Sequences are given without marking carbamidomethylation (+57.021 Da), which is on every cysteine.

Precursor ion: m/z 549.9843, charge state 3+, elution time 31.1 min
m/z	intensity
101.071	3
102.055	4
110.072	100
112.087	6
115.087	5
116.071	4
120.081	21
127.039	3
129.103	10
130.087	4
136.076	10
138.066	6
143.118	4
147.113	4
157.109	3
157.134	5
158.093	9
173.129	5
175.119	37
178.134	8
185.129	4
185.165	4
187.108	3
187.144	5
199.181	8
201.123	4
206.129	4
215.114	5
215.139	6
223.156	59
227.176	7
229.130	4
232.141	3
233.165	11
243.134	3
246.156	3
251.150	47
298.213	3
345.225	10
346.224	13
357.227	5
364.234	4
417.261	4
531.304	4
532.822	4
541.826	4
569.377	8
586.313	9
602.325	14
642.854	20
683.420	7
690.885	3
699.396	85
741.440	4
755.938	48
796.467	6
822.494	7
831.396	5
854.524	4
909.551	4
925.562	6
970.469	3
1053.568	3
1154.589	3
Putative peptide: HLLLAIRNDQELGR (near certain)
Mods: none
Mass error: +5.7 ppm
Intensity explained: 73%
Bonds covered: 9 of 13
Fragment ions:
- immonium Q, 101.071
- immonium E, 102.055
- immonium H, 110.072
- immonium R-NH3, 112.087
- y_1-H2O, 157.109
- internal LA-CO, 157.134
- y_1-NH3, 158.093
- y_1, 175.119
- internal LA, 185.129
- internal LL-CO, 199.181
- y_2-NH3, 215.114
- internal EL-CO, 215.139
- a_2, 223.156
- internal LL, 227.176
- y_2, 232.141
- internal EL, 243.134
- b_2, 251.150
- internal LLA, 298.213
- y_3, 345.225
- b_3-H2O, 346.224
- b_3, 364.234
- y_10(2+), 586.313
- y_5, 602.325
- y_11(2+), 642.854
- y_12-NH3(2+), 690.885
- y_12(2+), 699.396
- y_13(2+), 755.938
- y_7, 831.396
- y_8-NH3, 970.469
- y_10-NH3, 1154.589

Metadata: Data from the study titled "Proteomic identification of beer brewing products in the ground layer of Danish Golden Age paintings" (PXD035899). Experimental condition: material: painting ground layer (canvas). The peptides come from proteins digested with trypsin. Setup: Q Exactive HF, HCD.